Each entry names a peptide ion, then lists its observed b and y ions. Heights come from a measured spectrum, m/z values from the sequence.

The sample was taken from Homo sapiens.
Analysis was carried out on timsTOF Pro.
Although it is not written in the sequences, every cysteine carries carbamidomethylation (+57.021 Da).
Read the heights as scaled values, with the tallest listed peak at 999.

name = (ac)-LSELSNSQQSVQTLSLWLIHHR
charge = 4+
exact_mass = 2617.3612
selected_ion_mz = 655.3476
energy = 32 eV
m/e,Relative intensity,assignment
243.134,749,b2
312.178,989,y2
372.177,663,b3
449.237,375,y3
485.261,903,b4
531.304,509,y8^2
562.321,355,y4
572.293,115,b5
638.370,999,y10^2
675.405,701,y5
686.336,384,b6
702.399,106,y11^2
751.933,519,y12^2
773.368,480,b7
795.449,826,y13^2
859.478,442,y14^2
861.484,538,y6
901.426,663,b8
974.568,471,y7
1061.600,240,y8
1067.561,135,y18^2

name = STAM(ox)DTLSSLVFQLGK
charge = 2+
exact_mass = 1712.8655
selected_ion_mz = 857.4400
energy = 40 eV
m/e,Relative intensity,assignment
260.124,766,b3
317.218,630,y3
407.159,669,b4
445.277,892,y4
592.345,999,y5
623.234,388,b6
691.414,437,y6
736.318,562,b7
804.498,204,y7
823.350,495,b8
891.530,699,y8
910.382,388,b9
978.562,262,y9
1023.466,252,b10
1091.646,213,y10
1122.535,562,b11
1192.694,495,y11
1269.603,233,b12
1307.721,524,y12

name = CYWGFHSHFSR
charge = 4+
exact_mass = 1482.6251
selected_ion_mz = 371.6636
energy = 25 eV
m/e,Relative intensity,assignment
262.151,159,y2
385.688,522,y6^2
409.219,937,y3
459.222,579,y7^2
487.733,318,y8^2
546.278,369,y4
567.202,250,b4
633.310,999,y5
770.369,278,y6
917.438,358,y7
974.459,119,y8

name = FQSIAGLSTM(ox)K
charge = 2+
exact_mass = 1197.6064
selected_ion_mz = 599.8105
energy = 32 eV
m/e,Relative intensity,assignment
276.134,676,b2
294.148,210,y2
363.166,668,b3
476.250,330,b4
482.228,533,y4
547.287,526,b5
595.312,338,y5
652.333,503,y6
717.393,496,b7
723.371,999,y7
836.455,278,y8
923.487,263,y9

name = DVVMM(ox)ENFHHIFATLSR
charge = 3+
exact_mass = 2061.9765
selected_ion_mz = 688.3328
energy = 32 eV
m/e,Relative intensity,assignment
215.103,467,b2
274.164,791,y5^2
314.171,460,b3
445.212,324,b4
472.769,649,y8^2
476.283,435,y4
541.299,337,y9^2
547.320,331,y5
592.247,389,b5
614.833,480,y10^2
671.854,590,y11^2
685.305,422,b11^2
694.388,746,y6
736.376,993,y12^2
758.839,214,b12^2
807.472,539,y7
809.893,999,y13^2
875.414,480,y14^2
924.948,921,y15^2
944.531,383,y8
1081.590,279,y9
1119.460,357,b9
1228.659,221,y10

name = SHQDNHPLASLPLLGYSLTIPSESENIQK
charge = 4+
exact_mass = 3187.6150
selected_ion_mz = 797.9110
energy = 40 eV
m/e,Relative intensity,assignment
465.215,734,b8^2
468.184,693,b4
500.733,428,b9^2
502.298,673,y4
516.254,948,y9^2
544.249,999,b10^2
600.791,601,b11^2
631.341,540,y5
649.318,724,b12^2
705.860,877,b13^2
718.373,438,y6
719.286,306,b6
762.402,775,b14^2
790.913,958,b15^2
847.416,449,y7
872.444,785,b16^2
915.960,785,b17^2
929.422,102,b8
934.448,347,y8
1031.500,540,y9
1200.576,571,b11
1245.632,296,y11
1580.818,449,b15

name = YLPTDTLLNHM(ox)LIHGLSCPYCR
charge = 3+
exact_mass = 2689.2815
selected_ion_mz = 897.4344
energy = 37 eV
m/e,Relative intensity,assignment
277.155,999,b2
475.255,558,b4
575.250,940,y9^2
595.266,637,y4
714.863,343,b12^2
755.296,196,y5
771.405,284,b13^2
804.414,372,b7
842.328,323,y6
887.403,411,y14^2
917.498,98,b8
943.945,627,y15^2
955.412,118,y7
1000.487,411,y16^2
1012.434,127,y8
1031.541,264,b9
1051.011,920,y17^2
1108.524,519,y18^2
1149.493,255,y9
1159.048,441,y19^2
1178.577,264,b20^2
1207.574,705,y20^2

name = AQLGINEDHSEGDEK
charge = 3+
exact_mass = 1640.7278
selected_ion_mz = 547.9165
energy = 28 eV
m/e,Relative intensity,assignment
276.155,200,y2
577.246,307,y5
580.229,968,y10^2
636.771,738,y11^2
664.278,400,y6
665.281,999,y12^2
721.823,784,y13^2
801.337,707,y7
916.364,430,y8
1045.407,538,y9
1159.450,553,y10

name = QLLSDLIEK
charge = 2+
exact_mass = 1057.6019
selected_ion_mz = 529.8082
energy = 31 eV
m/e,Relative intensity,assignment
276.155,373,y2
355.234,424,b3
389.239,636,y3
502.324,999,y4
557.293,111,b5
617.350,585,y5
704.383,757,y6
817.467,939,y7
930.551,434,y8

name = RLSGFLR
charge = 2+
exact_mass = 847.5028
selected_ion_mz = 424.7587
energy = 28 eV
m/e,Relative intensity,assignment
288.203,70,y2
357.224,64,b3
414.246,252,b4
435.271,77,y3
492.293,163,y4
561.314,999,b5
579.325,427,y5
674.398,74,b6
692.409,324,y6

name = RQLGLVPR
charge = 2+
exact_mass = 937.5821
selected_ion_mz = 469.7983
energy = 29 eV
m/e,Relative intensity,assignment
272.172,654,y2
285.167,363,b2
371.240,184,y3
398.251,172,b3
455.272,184,b4
484.324,143,y4
541.346,357,y5
568.357,999,b5
654.430,309,y6
667.425,767,b6
764.478,315,b7
782.488,333,y7

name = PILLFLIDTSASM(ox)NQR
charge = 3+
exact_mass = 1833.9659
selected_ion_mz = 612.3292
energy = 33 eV
m/e,Relative intensity,assignment
303.178,393,y2
324.228,999,b3
326.148,679,y5^2
417.220,519,y3
437.312,859,b4
455.706,526,y8^2
564.256,400,y4
584.381,753,b5
651.288,480,y5
697.465,979,b6
722.325,946,y6
809.357,526,y7
810.549,146,b7
910.405,473,y8
925.576,513,b8
1025.432,513,y9
1138.516,213,y10